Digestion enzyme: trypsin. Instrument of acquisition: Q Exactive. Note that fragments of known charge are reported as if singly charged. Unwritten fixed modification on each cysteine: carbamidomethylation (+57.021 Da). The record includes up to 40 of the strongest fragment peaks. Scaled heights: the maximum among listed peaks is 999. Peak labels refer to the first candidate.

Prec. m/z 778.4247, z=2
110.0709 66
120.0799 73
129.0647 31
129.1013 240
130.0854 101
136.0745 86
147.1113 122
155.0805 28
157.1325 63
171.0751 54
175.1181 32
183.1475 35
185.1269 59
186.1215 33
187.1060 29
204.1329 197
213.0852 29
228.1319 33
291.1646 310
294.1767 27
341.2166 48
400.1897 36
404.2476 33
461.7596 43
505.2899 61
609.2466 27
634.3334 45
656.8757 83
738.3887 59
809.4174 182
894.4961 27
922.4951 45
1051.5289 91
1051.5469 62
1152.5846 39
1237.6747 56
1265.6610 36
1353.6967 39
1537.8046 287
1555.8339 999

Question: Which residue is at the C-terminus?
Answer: Lysine, K.

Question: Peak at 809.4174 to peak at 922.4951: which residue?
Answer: For a gap of 113.0777, the match is leucine or isoleucine (L/I), with residue mass 113.0841.

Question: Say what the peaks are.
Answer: {"147.1113": "y1", "204.1329": "y2", "291.1646": "y3", "404.2476": "y4", "505.2899": "y5", "634.3334": "y6", "656.8757": "y12^2", "400.1897": "b3", "738.3887": "b6", "809.4174": "b7", "922.4951": "b8", "461.7596": "b8^2", "1051.5469": "b9", "1152.5846": "b10", "1265.6610": "b11", "129.1013": "y1-H2O", "130.0854": "y1-NH3", "186.1215": "y2-H2O", "187.1060": "y2-NH3", "1237.6747": "a11", "1555.8339": "prec"}

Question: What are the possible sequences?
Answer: QDRPIQAIETLSGK - 99%

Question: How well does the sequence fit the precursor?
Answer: Calculation gives m/z 778.4256, hence an error of -1.1 ppm.